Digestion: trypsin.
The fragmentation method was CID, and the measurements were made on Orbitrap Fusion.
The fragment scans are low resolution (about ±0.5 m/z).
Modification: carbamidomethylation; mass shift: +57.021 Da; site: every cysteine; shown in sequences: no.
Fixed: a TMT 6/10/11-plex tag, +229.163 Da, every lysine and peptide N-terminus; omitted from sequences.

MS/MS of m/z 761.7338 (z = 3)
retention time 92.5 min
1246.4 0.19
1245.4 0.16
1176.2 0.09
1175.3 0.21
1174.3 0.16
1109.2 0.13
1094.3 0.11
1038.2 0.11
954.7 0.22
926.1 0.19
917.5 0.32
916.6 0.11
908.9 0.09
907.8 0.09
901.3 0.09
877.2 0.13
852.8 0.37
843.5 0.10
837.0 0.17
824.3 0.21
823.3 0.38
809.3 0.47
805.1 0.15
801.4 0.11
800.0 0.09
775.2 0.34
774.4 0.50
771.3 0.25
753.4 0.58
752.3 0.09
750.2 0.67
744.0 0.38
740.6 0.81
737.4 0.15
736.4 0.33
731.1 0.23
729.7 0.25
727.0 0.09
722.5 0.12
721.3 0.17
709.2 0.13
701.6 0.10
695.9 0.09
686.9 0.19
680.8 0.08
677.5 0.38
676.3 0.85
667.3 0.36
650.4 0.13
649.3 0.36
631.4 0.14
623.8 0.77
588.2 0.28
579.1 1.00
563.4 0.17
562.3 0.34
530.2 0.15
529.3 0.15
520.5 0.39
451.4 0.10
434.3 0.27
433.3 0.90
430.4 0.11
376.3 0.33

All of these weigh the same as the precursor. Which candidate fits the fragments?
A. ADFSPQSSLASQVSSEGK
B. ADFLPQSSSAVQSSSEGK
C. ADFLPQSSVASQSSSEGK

Option C, ADFLPQSSVASQSSSEGK.

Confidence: 99%
What each peak is:
* 433.3 = y2
* 676.3 = b4
* 623.8 = b10^2
* 774.4 = b13^2
* 677.5 = b4 13C
* 823.3 = y6
* 667.3 = b11^2
* 649.3 = y4
* 562.3 = y3
* 376.3 = y1
* 736.4 = y5
* 434.3 = y2 13C
* 731.1 = b12^2
* 954.7 = b17^2
* 824.3 = y6 13C
* 737.4 = y5 13C
* 650.4 = y4 13C